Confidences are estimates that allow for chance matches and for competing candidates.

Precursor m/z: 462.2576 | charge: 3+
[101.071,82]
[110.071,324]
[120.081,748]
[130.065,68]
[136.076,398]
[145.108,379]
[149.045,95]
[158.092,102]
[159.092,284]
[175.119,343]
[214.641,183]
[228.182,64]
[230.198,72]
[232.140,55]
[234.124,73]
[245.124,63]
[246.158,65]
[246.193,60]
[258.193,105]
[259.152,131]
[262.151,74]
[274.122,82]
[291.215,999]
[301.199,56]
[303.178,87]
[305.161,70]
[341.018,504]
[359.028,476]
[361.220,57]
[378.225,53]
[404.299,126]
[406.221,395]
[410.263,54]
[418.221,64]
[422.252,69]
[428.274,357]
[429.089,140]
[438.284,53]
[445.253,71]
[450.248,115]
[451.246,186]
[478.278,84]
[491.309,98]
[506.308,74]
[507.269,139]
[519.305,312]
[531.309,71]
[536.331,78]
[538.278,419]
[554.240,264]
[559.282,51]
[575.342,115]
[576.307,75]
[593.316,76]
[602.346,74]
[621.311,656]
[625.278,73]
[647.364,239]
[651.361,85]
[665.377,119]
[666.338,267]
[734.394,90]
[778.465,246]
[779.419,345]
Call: [iTRAQ4plex]-NFIQYFHK[iTRAQ4plex] - firm
Modifications: an iTRAQ 4-plex tag on the N-terminus and an iTRAQ 4-plex tag on K8
Chemical formula: C62[13C]6H97N15[15N]2O14
Error: -2.4 ppm
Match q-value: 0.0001
Precursor neutral mass: 1383.751 Da
Residues whose order the peaks leave open: none
Peak identities: y1 (291.215), y2 (428.274), y2++ (214.641), y3 (575.342), b1 (259.152), b2 (406.221), b3 (519.305), b4 (647.364), y2-H2O (410.263), a2 (378.225), a3 (491.309), Imm-Q (101.071), Imm-H (110.071), Imm-F (120.081), Imm-Y (136.076), tag ion (145.108)

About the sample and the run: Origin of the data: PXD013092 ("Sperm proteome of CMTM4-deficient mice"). The sample was obtained from Mus musculus. Conditions of this sample: material: sperm; itraq mix: Cmtm4 knockout and wild type. The proteins underwent trypsin digestion. The instrument was Q Exactive.